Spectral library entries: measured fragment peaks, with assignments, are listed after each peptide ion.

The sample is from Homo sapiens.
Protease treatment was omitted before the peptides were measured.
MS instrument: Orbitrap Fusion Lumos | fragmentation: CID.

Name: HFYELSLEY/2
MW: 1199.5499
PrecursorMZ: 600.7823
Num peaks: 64
178.261 229
182.081 146 y1
233.164 47
243.134 52 int(EL)
247.107 53
261.159 14
277.117 14
293.113 190 y2-H2O
311.122 103 y2
330.166 42 int(ELS)
360.154 56
398.267 13
416.279 38
424.208 60 y3
432.274 48
433.278 144
434.251 44
434.288 69
436.718 159 b7-H2O++
445.724 93 b7++
452.249 13
494.738 19
501.241 42 b8-H2O++
510.245 729 b8++
510.281 26
511.240 117 y4
523.217 65
534.719 17
556.953 26
565.329 36
573.276 17
577.238 45 b4
578.275 19
580.239 43
582.266 47
582.329 14
582.421 15
582.543 21
583.272 287
583.341 262
583.754 19
612.450 53
624.323 38 y5
649.349 14
650.400 14
650.461 19
658.968 20
659.655 20
665.359 17
678.335 188
687.114 19
690.324 193 b5
759.345 36 b6-H2O
777.355 130 b6
794.398 20
797.010 18
808.385 18
811.407 64
841.394 60
872.429 98 b7-H2O
890.440 413 b7
941.471 188
1002.502 16
1019.482 999 b8
P(correct): 99%

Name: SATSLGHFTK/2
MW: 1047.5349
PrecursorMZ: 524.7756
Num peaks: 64
151.039 62
151.059 76
151.069 82
151.079 549
151.092 418
151.103 70
151.112 67
175.119 84
178.253 147
178.262 999
213.123 79
248.161 72 y2
310.176 422
395.226 70 y3
402.213 64
415.237 97
424.220 90
436.735 577 y8-H2O++
442.229 77 b5-H2O
445.740 853 y8++
460.757 261
467.709 213
475.292 98
483.750 96
492.754 77
493.241 138
493.273 255
494.737 64
495.054 63
495.247 68
495.539 76
498.257 109
501.124 67
501.766 62
503.703 81
504.237 78
506.244 75
506.351 82
506.423 63
506.474 62
506.731 146
506.766 325
506.803 92
507.267 381
507.301 144
507.417 82
507.758 75
533.299 95
533.764 79
534.242 89
542.749 198
543.260 65
552.285 75
570.279 70
589.309 944 y5
595.515 65
702.391 187 y6
740.302 633
771.414 94 y7-H2O
789.425 403 y7
802.393 63
884.497 92
890.474 196 y8
902.442 72 b9
P(correct): 99%